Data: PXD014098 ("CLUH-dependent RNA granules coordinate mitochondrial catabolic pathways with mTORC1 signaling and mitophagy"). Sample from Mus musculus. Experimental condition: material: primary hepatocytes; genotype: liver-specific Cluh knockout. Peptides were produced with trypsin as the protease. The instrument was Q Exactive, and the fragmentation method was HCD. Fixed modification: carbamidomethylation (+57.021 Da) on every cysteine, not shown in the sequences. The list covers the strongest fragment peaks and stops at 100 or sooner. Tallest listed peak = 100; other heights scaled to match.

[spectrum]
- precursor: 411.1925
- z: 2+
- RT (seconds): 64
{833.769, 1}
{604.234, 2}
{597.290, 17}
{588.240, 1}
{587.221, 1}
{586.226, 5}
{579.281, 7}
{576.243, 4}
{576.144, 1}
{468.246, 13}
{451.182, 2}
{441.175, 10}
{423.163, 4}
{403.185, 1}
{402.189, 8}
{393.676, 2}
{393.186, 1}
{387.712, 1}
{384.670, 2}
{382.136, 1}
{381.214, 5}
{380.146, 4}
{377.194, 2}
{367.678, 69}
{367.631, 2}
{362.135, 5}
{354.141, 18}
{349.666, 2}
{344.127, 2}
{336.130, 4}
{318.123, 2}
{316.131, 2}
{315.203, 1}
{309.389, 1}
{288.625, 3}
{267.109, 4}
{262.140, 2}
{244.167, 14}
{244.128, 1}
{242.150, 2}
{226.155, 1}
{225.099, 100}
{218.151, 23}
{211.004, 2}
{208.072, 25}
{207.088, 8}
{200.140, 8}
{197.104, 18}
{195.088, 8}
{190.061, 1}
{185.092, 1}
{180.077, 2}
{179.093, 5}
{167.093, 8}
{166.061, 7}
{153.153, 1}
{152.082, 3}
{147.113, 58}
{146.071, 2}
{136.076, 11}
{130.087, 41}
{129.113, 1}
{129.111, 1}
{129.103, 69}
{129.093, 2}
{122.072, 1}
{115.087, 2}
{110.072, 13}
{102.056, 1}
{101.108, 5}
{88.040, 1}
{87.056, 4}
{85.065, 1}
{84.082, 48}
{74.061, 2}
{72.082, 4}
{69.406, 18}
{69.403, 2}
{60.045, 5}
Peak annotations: 60.05 a1 | 84.08 imm(K-NH3) | 101.11 imm(K) | 102.06 imm(E) | 110.07 imm(H) | 129.10 y1-H2O | 130.09 y1-NH3 | 136.08 imm(Y) | 147.11 y1 | 197.10 a2 | 200.14 y2-H2O | 207.09 b2-H2O | 218.15 y2 | 225.10 b2 | 267.11 int(HE) | 336.13 b3-H2O | 354.14 b3 | 362.14 int(ESY-H2O) | 367.68 y6 2+ | 380.15 int(ESY) | 381.21 y3 | 402.19 precursor-H2O 2+ | 423.16 b4-H2O | 441.18 b4 | 451.18 int(ESYA) | 468.25 y4 | 576.24 a5 | 579.28 y5-H2O | 586.23 b5-H2O | 597.29 y5 | 604.23 b5
What it could be: {"SHESYAK": 0.99}
Elemental formula: C35H52N10O13
Mass error: -1.3 ppm
Bonds covered: 6 of 6
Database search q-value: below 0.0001
Observed mass: 820.370 Da
Residues whose order the peaks leave open: none